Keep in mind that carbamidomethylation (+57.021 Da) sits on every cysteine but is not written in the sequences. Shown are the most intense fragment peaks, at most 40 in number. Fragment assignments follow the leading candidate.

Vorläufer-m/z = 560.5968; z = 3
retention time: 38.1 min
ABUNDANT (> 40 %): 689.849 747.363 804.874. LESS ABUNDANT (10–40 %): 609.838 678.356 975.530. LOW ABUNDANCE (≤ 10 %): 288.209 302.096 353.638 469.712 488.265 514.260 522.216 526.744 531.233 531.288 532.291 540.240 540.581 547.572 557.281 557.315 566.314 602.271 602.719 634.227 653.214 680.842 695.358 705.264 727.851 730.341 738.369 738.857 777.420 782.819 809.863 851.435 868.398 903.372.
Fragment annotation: b3 (302.096), y8++ (488.265), y4-NH3 (514.260), y4 (531.288), y9-H2O++ (557.315), y9++ (566.314), y10++ (609.838), y5 (678.356), y11-H2O++ (680.842), y11++ (689.849), b6 (705.264), y12-H2O++ (738.369), y12-NH3++ (738.857), y12++ (747.363), y6 (777.420), y13++ (804.874), b8 (903.372), y8 (975.530)
Top candidate: ADDCSRPTVFNEIR - 0.99
Chemical formula: C69H110N22O25S; Theoretical neutral mass: 1678.7733 Da; Precursor mass error: -2.8 ppm; Explained intensity: 75%; Bonds covered: 9 of 13; Precursor neutral mass: 1678.769 Da; Order not fixed by the main ion series: P7-T8, N11-R14

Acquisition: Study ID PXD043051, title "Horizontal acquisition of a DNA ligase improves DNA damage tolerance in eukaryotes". The sample was obtained from Adineta vaga. Sample conditions: material: whole animal soluble protein extract. The enzyme used for digestion was trypsin. The instrument in this experiment was timsTOF Pro.